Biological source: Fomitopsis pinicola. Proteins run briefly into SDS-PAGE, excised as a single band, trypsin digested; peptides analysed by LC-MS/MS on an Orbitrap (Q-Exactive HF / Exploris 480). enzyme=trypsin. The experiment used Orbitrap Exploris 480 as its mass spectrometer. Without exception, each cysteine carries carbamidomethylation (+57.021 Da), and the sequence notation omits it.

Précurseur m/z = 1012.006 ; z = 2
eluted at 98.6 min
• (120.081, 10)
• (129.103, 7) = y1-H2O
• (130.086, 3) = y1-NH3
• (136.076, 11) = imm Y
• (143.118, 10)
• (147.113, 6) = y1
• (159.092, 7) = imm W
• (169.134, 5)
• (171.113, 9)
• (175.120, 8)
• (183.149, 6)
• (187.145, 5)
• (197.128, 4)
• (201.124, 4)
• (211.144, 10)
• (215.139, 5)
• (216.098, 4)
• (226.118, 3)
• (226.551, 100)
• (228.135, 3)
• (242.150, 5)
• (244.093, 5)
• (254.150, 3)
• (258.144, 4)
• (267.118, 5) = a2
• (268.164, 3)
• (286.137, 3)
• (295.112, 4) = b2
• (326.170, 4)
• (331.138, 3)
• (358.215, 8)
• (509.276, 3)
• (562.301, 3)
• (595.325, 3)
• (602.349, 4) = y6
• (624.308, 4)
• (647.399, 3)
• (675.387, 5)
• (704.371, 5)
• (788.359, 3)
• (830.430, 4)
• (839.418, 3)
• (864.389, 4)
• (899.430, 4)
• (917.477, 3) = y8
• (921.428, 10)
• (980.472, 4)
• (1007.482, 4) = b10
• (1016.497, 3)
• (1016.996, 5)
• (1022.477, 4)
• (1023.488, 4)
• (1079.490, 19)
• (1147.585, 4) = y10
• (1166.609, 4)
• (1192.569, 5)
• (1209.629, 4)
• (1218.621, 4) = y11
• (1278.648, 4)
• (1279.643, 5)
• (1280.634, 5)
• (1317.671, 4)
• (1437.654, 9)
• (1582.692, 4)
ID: YMASGPVVAMVWEGLDAVK [fairly high, 90%]
PTMs: none | Intensity explained: 14% | Bond coverage: 7 of 18 | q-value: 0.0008 | Observed mass: 2021.997 Da | Residues the ladder does not order: Y1-M2, A3-V8, W12-E13, G14-V18